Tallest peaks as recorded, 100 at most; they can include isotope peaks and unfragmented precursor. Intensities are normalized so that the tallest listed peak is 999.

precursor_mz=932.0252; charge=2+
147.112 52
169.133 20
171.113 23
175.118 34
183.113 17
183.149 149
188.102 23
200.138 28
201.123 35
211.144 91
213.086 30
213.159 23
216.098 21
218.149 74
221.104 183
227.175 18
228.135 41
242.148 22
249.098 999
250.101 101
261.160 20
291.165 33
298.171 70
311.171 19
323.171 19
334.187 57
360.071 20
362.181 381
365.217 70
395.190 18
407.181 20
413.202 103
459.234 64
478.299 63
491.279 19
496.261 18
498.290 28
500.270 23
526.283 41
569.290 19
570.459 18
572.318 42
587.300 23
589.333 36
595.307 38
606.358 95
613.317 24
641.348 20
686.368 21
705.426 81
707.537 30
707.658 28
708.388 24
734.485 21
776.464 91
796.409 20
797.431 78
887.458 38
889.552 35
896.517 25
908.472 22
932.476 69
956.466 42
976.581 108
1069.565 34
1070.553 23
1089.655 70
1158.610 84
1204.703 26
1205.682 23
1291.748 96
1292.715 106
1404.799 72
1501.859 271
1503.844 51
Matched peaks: 147.112 y1; 218.149 y2; 365.217 y3; 478.299 y4; 606.358 y5; 705.426 y6; 776.464 y7; 889.552 y8; 976.581 y9; 1089.655 y10; 1404.799 y13; 1501.859 y14; 249.098 b2; 362.181 b3; 459.234 b4; 572.318 b5; 887.458 b8; 1158.610 b11; 200.138 y2-H2O; 201.123 y2-NH3; 589.333 y5-NH3; 1069.565 b10-H2O; 1070.553 b10-NH3; 221.104 a2; 334.187 a3; 171.113 int AV; 183.149 int LP-CO; 211.144 int LP; 228.135 int VQ; 242.148 int QL; 261.160 int LF; 413.202 int PLSD; 526.283 int PLSDL; 613.317 int PLSDLS; 250.101 b2 isotope
Best candidate: [Gln->pyro-Glu]-QHLPLSDLSLAVQLFAK (99%)
Modifications: cyclisation to pyroglutamate on the N-terminus; Molecular formula: C87H139N21O24; Monoisotopic mass: 1862.0302 Da; Error: +3.0 ppm; Bond coverage: 14 of 16; Organism: Homo sapiens; Neutral mass: 1862.036 Da

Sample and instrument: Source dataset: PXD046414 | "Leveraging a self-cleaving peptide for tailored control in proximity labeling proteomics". Sample from Homo sapiens. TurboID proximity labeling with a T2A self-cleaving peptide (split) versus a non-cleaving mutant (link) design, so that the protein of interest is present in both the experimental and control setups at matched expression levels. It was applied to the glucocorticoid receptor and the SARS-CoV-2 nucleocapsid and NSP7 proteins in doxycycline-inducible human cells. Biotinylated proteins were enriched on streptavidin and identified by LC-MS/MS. Experimental condition: material: cells; extract: streptavidin pull-down of biotinylated proteins. The enzyme used for digestion was trypsin. The instrument was Q Exactive HF. Fragments with a clear isotope pattern were recalculated as singly charged ions.